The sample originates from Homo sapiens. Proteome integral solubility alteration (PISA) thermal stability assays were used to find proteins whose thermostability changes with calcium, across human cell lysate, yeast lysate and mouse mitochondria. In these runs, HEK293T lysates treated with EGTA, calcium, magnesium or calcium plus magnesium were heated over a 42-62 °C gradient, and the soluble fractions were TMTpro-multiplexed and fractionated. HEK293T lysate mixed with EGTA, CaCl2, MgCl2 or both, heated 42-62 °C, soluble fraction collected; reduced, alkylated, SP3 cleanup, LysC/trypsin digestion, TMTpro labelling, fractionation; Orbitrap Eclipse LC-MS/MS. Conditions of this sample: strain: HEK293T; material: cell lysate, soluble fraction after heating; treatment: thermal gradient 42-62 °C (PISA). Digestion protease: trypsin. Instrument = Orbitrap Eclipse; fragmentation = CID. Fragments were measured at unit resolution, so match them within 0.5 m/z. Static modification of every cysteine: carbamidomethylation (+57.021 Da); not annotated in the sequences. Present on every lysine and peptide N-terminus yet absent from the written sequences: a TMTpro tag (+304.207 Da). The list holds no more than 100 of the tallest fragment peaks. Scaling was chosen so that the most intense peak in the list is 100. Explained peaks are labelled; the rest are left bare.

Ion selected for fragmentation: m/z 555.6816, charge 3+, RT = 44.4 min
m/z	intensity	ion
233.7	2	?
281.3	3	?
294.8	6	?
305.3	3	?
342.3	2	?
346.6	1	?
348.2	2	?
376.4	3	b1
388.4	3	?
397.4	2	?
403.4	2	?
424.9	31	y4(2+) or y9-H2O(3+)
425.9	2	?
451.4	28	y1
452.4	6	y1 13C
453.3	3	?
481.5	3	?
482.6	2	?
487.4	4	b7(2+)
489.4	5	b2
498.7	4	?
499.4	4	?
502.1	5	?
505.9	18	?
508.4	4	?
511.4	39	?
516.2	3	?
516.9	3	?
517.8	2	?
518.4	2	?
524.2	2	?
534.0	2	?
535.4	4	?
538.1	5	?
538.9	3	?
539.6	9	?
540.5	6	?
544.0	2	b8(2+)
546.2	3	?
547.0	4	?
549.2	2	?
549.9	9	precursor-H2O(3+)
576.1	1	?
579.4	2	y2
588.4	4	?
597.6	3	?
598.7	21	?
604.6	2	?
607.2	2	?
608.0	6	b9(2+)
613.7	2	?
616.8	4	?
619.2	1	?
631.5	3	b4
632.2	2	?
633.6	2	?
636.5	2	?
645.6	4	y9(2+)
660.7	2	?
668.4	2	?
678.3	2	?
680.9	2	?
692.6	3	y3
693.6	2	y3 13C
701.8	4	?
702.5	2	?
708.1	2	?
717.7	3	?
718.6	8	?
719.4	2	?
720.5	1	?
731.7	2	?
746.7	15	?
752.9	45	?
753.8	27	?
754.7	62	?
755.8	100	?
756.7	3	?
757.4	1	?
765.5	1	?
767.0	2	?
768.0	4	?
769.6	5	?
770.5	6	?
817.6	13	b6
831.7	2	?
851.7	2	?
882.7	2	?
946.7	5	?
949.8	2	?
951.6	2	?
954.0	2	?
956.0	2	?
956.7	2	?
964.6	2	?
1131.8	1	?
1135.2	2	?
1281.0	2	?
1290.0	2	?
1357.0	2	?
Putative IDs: {"ALAAADRLQK": 0.99}
Molecular formula: C61[13C]14H131N17[15N]4O20 | Share of listed intensity explained: 18% | Protein: Ubiquitin-like modifier-activating enzyme ATG7 (ATG7, O95352) | Organism: Homo sapiens | Precursor neutral mass: 1664.023 Da